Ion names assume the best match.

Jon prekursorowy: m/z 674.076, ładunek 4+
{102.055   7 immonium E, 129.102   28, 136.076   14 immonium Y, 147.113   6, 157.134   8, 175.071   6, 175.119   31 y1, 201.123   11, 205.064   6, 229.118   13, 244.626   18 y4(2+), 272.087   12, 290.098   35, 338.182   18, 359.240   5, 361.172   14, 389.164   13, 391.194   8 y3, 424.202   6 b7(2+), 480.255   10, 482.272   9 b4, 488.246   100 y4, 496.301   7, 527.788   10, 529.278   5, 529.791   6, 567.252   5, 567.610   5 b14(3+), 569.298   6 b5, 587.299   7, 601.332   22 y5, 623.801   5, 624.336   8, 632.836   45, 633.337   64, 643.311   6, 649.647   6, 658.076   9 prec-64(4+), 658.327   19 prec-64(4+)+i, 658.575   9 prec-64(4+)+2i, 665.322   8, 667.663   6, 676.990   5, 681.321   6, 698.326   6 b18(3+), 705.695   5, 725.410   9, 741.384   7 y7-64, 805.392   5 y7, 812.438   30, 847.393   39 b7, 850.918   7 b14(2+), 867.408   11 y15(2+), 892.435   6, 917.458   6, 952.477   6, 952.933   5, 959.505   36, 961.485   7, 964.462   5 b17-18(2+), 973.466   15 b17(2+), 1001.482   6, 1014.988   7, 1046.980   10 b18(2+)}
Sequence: RPIDSYDLPKREDDTSGM[Oxidation]LPTDR
Est. probability: 99%
Could also be: none
Modified residues: oxidation on M18 | Molecular formula: C112H181N33O42S | Calculated monoisotopic mass: 2692.2763 Da | Bonds covered: 11 of 22 | Protein: LIM domain only 7 (Lmo7, A0AAQ4VMW3) | Organism: Mus musculus | Order taken from the database: R1-D4, Y6-D7, P9-D14, T15-S16, T21-D22

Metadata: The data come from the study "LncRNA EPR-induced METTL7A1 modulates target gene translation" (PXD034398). In terms of species, the sample is from Mus musculus. Proteolysis was carried out with trypsin. Which instrument? Q Exactive.